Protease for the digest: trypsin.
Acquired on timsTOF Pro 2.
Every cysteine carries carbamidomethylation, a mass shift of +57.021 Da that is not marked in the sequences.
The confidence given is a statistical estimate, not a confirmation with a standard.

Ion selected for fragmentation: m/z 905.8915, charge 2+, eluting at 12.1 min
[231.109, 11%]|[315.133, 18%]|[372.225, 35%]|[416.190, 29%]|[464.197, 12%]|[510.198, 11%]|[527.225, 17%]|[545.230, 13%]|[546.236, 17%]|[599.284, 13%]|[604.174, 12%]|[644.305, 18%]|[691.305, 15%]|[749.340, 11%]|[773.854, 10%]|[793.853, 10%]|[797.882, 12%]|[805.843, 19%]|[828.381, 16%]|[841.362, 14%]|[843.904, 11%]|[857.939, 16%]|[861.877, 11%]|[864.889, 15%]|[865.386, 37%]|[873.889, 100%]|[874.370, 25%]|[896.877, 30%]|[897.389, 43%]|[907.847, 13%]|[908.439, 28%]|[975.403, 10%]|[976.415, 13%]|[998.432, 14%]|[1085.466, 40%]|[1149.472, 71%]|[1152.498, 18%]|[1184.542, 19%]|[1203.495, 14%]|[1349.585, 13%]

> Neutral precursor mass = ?
The m/z less the proton mass (1.00728), all multiplied by 2, is 1809.768 Da.

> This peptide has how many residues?
Residue count: 16.

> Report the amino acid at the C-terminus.
K, lysine.

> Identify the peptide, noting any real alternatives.
  EANFTVSSM(+15.99)HGDM(+15.99)PQK (near certain)

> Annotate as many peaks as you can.
315.13,b3
372.23,y3
545.23,b5-H2O
644.31,b6-H2O
691.31,y6
749.34,b7
773.85,y14-CH4SO 2+
805.84,y14 2+
828.38,y7
841.36,y15 2+
873.89,prec-CH4SO 2+
896.88,prec-H2O 2+
897.39,prec-NH3 2+
975.40,y8
976.42,y8 isotope
998.43,y9-CH4SO
1085.47,y10-CH4SO
1149.47,y10
1184.54,y11-CH4SO
1349.59,y12

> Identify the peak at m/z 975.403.
The ion y8 gives the peak at m/z 975.403; it corresponds to the last 8 residues (MHGDMPQK), charge 1+.

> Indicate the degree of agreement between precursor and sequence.
We calculate m/z 905.8904, so the error is +1.2 ppm.

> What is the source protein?
Eukaryotic initiation factor 4A-III (Eif4a3, Q91VC3), residues 299 to 314 (shared; other genes: 2).